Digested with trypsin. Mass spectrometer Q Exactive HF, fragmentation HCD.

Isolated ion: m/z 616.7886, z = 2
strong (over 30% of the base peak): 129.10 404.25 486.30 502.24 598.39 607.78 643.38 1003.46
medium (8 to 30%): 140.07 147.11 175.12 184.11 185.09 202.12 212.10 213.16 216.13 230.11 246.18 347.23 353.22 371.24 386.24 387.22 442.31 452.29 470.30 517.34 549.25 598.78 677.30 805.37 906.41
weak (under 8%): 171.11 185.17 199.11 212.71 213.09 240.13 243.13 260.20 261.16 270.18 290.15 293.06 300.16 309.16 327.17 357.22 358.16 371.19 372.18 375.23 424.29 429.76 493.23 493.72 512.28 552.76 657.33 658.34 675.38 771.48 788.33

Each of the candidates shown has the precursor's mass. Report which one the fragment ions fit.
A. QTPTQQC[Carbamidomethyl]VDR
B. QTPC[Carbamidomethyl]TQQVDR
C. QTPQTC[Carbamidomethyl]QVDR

QTPTQQC[Carbamidomethyl]VDR, candidate A. Match counts for b and y ions: 11 for A, 8 for B and 9 for C.

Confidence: 0.99
Interpreted peaks: internal TP-CO (171.11); y1 (175.12); internal TP (199.11); a2 (202.12); b2-H2O (212.10); b2-NH3 (213.09); b2 (230.11); y2 (290.15); internal TPT (300.16); b3-H2O (309.16); b3 (327.17); y8-H2O++ (493.23); y8-NH3++ (493.72); y8++ (502.24); y4 (549.25); y9++ (552.76); p-H2O++ (607.78); y5 (677.30); y6-NH3 (788.33); y6 (805.37); y7 (906.41); y8 (1003.46)